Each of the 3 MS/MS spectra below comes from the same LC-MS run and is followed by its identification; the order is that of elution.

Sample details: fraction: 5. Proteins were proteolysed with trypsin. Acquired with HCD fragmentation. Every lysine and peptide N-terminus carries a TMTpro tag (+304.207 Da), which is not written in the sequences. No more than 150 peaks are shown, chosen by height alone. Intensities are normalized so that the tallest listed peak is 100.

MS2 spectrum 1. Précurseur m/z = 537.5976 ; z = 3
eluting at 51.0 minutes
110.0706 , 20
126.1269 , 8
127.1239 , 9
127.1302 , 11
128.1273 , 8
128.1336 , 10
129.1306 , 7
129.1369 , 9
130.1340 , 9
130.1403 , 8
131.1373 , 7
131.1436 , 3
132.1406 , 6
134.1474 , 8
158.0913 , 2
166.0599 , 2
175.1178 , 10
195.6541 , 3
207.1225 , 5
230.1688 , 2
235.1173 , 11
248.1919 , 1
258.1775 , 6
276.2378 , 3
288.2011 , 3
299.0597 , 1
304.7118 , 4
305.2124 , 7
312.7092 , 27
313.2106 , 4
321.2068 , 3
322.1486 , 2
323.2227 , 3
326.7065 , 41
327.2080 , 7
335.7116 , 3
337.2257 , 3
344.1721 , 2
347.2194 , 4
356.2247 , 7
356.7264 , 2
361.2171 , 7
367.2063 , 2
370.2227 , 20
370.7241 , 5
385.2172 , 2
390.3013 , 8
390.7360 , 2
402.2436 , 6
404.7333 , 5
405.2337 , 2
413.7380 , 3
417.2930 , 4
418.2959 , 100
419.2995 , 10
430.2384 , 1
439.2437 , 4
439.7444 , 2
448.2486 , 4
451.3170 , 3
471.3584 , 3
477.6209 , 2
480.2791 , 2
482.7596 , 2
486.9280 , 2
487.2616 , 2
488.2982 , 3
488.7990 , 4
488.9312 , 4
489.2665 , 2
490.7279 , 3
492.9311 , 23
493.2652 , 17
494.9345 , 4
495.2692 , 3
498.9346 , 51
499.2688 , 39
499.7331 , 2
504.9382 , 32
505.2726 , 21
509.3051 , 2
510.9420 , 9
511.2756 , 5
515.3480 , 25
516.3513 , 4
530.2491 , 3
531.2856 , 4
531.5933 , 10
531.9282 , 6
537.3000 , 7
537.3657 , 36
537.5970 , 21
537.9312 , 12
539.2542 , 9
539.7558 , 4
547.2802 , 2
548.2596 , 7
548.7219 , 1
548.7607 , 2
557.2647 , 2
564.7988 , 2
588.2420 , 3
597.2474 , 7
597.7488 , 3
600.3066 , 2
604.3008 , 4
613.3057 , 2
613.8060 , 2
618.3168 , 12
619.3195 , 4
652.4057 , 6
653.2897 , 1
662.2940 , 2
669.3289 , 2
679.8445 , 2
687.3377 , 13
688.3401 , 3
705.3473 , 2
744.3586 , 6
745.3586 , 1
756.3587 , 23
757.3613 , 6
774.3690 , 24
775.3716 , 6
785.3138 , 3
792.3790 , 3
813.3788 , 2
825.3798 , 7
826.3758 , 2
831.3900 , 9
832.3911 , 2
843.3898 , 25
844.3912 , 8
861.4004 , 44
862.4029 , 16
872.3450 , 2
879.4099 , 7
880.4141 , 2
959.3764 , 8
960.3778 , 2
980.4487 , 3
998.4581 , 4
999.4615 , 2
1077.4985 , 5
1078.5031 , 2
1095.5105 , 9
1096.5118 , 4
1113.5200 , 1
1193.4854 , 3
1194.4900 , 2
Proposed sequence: IPHSSS(+79.97)SENIR (0.90) / IPHSS(+79.97)SSENIR (0.05)
These differ only in where the modification sits.
Backbone bonds with an ion: 10 of 10
What each peak is for the first candidate: 110.07 immonium H, 126.13 reporter ion, 127.12 reporter ion, 127.13 reporter ion, 128.13 reporter ion, 128.13 reporter ion, 129.13 reporter ion, 129.14 reporter ion, 130.13 reporter ion, 130.14 reporter ion, 131.14 reporter ion, 131.14 reporter ion, 132.14 reporter ion, 134.15 reporter ion, 158.09 y1-NH3, 175.12 y1, 207.12 int(PH-CO), 235.12 int(PH), 288.20 y2, 305.21 cleaved tag, 322.15 int(PHS), 326.71 b3++, 327.21 b3++ iso1, 344.17 y6-H3PO4++, 361.22 b4-H2O++, 370.22 b4++, 370.72 b4++ iso1, 385.22 y3-NH3, 390.30 a1, 402.24 y3, 404.73 b5-H2O++, 405.23 b5-H2O++ iso1, 413.74 b5++, 418.30 b1, 419.30 b1 iso1, 448.25 b6-H3PO4++, 499.73 y9-H3PO4++, 504.94 precursor-H3PO4+++, 505.27 precursor-H3PO4+++ iso1, 515.35 b2, 516.35 b2 iso1, 531.29 y4, 531.59 precursor-H2O+++, 531.93 precursor-H2O+++ iso1, 537.60 precursor+++, 537.93 precursor+++ iso1, 548.26 y10-H3PO4++, 548.72 y9++, 548.76 y10-H3PO4++ iso1, 588.24 y10-H2O++, 597.25 y10++, 597.75 y10++ iso1, 600.31 y5-H2O, 613.31 b9-H3PO4++, 613.81 b9-H3PO4++ iso1, 618.32 y5, 619.32 y5 iso1, 652.41 b3, 653.29 b9-H2O++, 662.29 b9++, 687.34 y6-H3PO4, 688.34 y6-H3PO4 iso1, 774.37 y7-H3PO4, 775.37 y7-H3PO4 iso1, 785.31 y6, 861.40 y8-H3PO4, 862.40 y8-H3PO4 iso1, 872.35 y7, 959.38 y8, 960.38 y8 iso1, 998.46 y9-H3PO4, 999.46 y9-H3PO4 iso1, 1095.51 y10-H3PO4, 1096.51 y10-H3PO4 iso1, 1193.49 y10, 1194.49 y10 iso1

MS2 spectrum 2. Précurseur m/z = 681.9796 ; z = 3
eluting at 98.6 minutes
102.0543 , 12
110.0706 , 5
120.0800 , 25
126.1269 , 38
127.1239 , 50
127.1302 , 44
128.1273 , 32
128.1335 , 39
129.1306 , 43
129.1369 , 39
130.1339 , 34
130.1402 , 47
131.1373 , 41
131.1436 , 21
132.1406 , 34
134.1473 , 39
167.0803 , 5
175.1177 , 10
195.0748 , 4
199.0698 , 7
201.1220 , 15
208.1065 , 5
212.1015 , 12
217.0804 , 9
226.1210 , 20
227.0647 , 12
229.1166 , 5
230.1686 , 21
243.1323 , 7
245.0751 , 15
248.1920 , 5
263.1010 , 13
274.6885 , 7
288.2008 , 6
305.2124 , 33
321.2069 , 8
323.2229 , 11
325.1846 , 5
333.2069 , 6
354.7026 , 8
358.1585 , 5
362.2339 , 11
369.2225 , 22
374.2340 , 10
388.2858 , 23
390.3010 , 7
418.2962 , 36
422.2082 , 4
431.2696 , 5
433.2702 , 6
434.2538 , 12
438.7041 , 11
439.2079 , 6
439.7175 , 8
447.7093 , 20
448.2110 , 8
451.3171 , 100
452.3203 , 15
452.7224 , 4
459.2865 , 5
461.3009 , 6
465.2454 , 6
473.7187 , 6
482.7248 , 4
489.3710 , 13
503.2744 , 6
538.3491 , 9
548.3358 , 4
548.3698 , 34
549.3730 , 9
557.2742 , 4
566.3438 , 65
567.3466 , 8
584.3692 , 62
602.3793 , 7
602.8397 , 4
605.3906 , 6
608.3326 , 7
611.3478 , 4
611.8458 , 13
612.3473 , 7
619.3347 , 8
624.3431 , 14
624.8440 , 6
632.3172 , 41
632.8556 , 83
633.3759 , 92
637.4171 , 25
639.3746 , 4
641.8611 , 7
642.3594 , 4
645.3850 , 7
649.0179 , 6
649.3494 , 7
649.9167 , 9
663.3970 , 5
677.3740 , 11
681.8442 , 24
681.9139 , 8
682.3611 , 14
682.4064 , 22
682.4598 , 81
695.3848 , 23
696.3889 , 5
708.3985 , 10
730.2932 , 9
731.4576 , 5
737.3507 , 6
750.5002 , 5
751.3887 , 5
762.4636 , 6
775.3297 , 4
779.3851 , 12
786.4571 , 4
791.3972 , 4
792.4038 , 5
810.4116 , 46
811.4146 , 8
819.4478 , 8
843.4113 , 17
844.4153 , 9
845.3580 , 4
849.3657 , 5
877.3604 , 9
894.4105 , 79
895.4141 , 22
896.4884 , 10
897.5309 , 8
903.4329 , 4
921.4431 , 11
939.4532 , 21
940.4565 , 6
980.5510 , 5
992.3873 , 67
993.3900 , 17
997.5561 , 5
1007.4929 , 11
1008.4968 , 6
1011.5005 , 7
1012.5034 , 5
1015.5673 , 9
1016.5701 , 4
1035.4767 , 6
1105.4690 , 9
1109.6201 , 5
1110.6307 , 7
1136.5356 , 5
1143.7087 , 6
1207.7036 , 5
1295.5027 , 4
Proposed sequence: ES(+79.97)EFDIEDEDK (0.99)
Backbone bonds with an ion: 9 of 10
What each peak is: 102.05 immonium E, 120.08 immonium F, 126.13 reporter ion, 127.12 reporter ion, 127.13 reporter ion, 128.13 reporter ion, 128.13 reporter ion, 129.13 reporter ion, 129.14 reporter ion, 130.13 reporter ion, 130.14 reporter ion, 131.14 reporter ion, 131.14 reporter ion, 132.14 reporter ion, 134.15 reporter ion, 305.21 cleaved tag, 358.16 int(DIE), 434.25 b1, 451.32 y1, 452.32 y1 iso1, 503.27 b2-H3PO4, 548.34 y2-H2O, 566.34 y2, 567.35 y2 iso1, 632.32 b3-H3PO4, 677.37 y3-H2O, 695.38 y3, 696.39 y3 iso1, 730.29 b3, 779.39 b4-H3PO4, 792.40 y4-H2O, 810.41 y4, 811.41 y4 iso1, 849.37 a4, 877.36 b4, 894.41 b5-H3PO4, 895.41 b5-H3PO4 iso1, 921.44 y5-H2O, 939.45 y5, 940.46 y5 iso1, 992.39 b5, 993.39 b5 iso1, 1007.49 b6-H3PO4, 1008.50 b6-H3PO4 iso1, 1105.47 b6, 1136.54 b7-H3PO4

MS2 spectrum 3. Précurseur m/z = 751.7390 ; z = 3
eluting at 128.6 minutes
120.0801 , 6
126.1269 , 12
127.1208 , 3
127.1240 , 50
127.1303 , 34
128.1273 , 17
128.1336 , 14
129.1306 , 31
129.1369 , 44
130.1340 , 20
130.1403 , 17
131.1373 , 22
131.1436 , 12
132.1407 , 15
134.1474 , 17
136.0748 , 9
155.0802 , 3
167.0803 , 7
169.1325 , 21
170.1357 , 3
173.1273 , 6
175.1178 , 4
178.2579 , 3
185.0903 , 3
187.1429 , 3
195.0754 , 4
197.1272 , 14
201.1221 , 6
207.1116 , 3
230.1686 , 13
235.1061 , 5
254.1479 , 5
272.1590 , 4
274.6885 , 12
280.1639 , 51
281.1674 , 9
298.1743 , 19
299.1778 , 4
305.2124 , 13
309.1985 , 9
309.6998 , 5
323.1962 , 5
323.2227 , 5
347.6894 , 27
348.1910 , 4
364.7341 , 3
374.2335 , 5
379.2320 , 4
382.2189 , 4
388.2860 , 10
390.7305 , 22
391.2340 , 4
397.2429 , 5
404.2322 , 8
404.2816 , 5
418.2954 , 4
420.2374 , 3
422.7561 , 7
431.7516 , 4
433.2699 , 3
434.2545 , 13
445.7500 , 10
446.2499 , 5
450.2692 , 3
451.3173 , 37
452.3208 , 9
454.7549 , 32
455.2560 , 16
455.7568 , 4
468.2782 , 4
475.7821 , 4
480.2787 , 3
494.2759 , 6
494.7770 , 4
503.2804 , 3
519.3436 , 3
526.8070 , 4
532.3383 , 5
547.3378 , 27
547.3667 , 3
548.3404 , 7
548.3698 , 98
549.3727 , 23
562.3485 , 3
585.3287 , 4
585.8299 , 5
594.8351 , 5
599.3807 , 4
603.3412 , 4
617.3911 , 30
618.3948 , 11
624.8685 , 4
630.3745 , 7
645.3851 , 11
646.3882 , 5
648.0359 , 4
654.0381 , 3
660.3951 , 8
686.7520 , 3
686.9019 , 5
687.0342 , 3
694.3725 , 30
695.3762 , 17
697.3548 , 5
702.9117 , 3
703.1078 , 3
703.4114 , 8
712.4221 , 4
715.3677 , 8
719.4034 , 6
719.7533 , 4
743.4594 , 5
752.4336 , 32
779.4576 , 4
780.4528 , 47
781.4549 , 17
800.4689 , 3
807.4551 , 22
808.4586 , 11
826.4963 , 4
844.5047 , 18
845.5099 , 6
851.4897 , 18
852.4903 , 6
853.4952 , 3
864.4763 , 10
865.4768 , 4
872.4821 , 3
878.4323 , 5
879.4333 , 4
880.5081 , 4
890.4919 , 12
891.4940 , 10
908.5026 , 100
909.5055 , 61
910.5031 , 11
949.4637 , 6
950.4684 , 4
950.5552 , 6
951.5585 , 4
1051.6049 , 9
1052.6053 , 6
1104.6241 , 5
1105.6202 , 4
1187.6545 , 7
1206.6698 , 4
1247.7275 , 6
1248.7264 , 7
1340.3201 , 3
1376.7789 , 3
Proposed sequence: EIM(+15.99)LTPVTVAYS(+79.97)PK (0.99)
Backbone bonds with an ion: 11 of 13
What each peak is: 126.13 reporter ion, 127.12 reporter ion, 127.12 reporter ion, 127.13 reporter ion, 128.13 reporter ion, 128.13 reporter ion, 129.13 reporter ion, 129.14 reporter ion, 130.13 reporter ion, 130.14 reporter ion, 131.14 reporter ion, 131.14 reporter ion, 132.14 reporter ion, 134.15 reporter ion, 136.07 immonium Y, 169.13 int(PV-CO), 170.14 int(PV-CO) iso1, 173.13 int(VT-CO), 197.13 int(PV), 201.12 int(VT), 207.11 int(AY-CO), 235.11 int(AY), 254.15 int(TVA-H2O), 272.16 int(TVA), 274.69 y2++, 280.16 int(TPV-H2O), 281.17 int(TPV-H2O) iso1, 298.17 int(TPV), 299.18 int(TPV) iso1, 305.21 cleaved tag, 309.20 y3-H3PO4++, 309.70 y3-H3PO4++ iso1, 390.73 y4-H3PO4++, 391.23 y4-H3PO4++ iso1, 397.24 int(PVTV), 434.25 b1, 451.32 y1, 452.32 y1 iso1, 468.28 int(PVTVA), 475.78 y6-H3PO4++, 519.34 a2, 547.34 b2, 548.34 b2 iso1, 548.37 y2, 549.37 y2 iso1, 617.39 y3-H3PO4, 618.39 y3-H3PO4 iso1, 630.37 b3-CH4SO, 694.37 b3, 695.38 b3 iso1, 697.35 y3-H2O, 715.37 y3, 743.46 b4-CH4SO, 779.46 a4, 780.45 y4-H3PO4, 781.45 y4-H3PO4 iso1, 807.46 b4, 808.46 b4 iso1, 844.50 b5-CH4SO, 845.51 b5-CH4SO iso1, 851.49 y5-H3PO4, 852.49 y5-H3PO4 iso1, 853.50 y5-H3PO4 iso2, 878.43 y4, 879.43 y4 iso1, 880.51 a5, 890.49 b5-H2O, 891.49 b5-H2O iso1, 908.50 b5, 909.51 b5 iso1, 910.50 b5 iso2, 949.46 y5, 950.47 y5 iso1, 950.56 y6-H3PO4, 951.56 y6-H3PO4 iso1, 1051.60 y7-H3PO4, 1052.61 y7-H3PO4 iso1, 1104.62 b7, 1105.62 b7 iso1, 1187.65 b8-H2O, 1247.73 y9-H3PO4, 1248.73 y9-H3PO4 iso1